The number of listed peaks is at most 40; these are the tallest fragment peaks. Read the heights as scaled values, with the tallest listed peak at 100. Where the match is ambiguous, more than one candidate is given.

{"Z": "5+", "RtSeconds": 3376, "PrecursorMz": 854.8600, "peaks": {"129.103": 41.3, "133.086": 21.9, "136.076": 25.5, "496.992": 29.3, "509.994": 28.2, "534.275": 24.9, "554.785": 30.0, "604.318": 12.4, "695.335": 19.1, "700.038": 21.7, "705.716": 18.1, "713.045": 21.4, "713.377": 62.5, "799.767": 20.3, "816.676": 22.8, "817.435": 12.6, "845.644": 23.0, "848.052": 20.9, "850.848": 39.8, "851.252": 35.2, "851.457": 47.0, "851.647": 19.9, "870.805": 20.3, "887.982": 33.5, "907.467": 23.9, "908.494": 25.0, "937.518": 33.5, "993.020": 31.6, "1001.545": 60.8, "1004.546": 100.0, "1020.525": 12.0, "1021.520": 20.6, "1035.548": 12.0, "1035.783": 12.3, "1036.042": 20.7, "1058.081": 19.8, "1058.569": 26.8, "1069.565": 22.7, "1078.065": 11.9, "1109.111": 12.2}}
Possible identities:
  (+42.01)-KGIYSFSFHVIKVYQSQTIQVNLMLNGKPVISAFAGDK - 60%
Annotation:
1004.546  y10+
1001.545  y19++
851.457  precursor-NH3^5
129.103  y1-H2O+
851.252  precursor-H2O^5
887.982  y17++
937.518  y18++
993.020  y19-NH3++
136.076  immonium Y
908.494  b23+++
1069.565  b18-H2O++
799.767  b20+++
870.805  b22+++
1058.081  y20++
695.335  y7+
705.716  y20+++

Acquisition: Sampled organism(s): Homo sapiens. The proteins were cleaved with trypsin. Which fragmentation method? HCD.